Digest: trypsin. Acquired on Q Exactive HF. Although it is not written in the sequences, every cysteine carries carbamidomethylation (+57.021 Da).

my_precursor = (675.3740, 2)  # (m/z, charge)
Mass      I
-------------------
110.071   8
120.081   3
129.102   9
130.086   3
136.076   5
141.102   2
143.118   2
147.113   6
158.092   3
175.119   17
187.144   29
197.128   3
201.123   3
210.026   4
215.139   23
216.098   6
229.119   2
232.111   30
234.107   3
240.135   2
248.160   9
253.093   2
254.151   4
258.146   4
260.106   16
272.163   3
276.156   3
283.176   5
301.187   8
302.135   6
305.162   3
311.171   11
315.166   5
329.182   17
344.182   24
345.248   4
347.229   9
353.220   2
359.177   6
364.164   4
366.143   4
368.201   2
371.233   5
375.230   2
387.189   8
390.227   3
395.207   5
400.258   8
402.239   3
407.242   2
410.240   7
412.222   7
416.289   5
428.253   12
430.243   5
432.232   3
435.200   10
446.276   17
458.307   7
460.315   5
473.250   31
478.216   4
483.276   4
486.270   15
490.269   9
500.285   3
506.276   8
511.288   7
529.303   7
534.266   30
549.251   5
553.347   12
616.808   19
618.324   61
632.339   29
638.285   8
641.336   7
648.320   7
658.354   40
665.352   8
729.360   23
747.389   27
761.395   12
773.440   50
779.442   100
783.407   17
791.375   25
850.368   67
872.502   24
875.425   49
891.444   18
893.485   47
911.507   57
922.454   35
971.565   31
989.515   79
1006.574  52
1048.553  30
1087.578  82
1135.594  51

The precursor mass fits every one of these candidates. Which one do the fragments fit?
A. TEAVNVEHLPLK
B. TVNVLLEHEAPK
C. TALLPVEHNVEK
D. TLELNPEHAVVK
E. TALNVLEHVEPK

Candidate D.

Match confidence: firm
Matched peaks: 110.071 imm H | 129.102 y1-18 | 130.086 y1-17 | 147.113 y1 | 187.144 a2 | 197.128 b2-18 | 215.139 b2 | 344.182 b3 | 345.248 y3 | 364.164 int PEH | 390.227 y7(2+) | 407.242 int HAVV | 416.289 y4 | 435.200 int PEHA | 534.266 int PEHAV | 553.347 y5 | 779.442 y7 | 893.485 y8 | 1006.574 y9
Probable second peptide in the scan: CVVIEQPYGGPK (2+), giving 260.106 b2 | 301.187 y3 | 359.177 b3 | 618.324 y6 | 729.360 b6 | 875.425 y8 | 1087.578 y10